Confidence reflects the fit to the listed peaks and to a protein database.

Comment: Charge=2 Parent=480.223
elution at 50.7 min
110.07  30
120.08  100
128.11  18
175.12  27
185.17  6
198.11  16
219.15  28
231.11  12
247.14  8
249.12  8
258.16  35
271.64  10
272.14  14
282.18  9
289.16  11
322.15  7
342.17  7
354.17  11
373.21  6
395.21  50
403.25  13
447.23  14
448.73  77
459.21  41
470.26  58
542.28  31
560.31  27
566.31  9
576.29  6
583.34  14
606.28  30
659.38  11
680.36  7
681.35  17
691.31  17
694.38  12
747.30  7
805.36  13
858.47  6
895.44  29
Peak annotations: y1 (175.12), y2 (322.15), y3 (459.21), y4 (606.28), b3 (354.17), y2-CH4SO (258.16), y3-CH4SO (395.21), y4-CH4SO (542.28), imm(H) (110.07), imm(F) (120.08)
Possible identities:
1) (-17.03)-QELFHM(+15.99)R (confident, 99%)
Elemental formula: C42H62N12O12S
Theoretical neutral mass: 958.4331 Da
Matched intensity: 43%
Bonds covered: 4 of 6
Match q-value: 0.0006
Taxon: Drosophila melanogaster
Measured neutral mass: 958.431 Da
Order not fixed by the main ion series: Q1-L3
Probable co-eluting peptide: VFQLPPEK [z=2] - b2 (247.14), y3 (373.21), y4 (470.26), y5 (583.34), y7 (858.47)

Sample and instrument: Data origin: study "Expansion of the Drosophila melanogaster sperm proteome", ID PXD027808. The analysed material came from Drosophila melanogaster. Proteomic analysis of sperm isolated from seminal vesicles of Drosophila melanogaster males to expand the sperm proteome. Sperm came from 7-day-old virgin and mated males, about 300 males pooled per replicate, with two biological replicates per condition planned. Conditions of this sample: strain: w1118; material: sperm from seminal vesicles; time: 7 days old; medium: cornmeal medium. The sample was digested using trypsin. Instrument for these spectra: Q Exactive.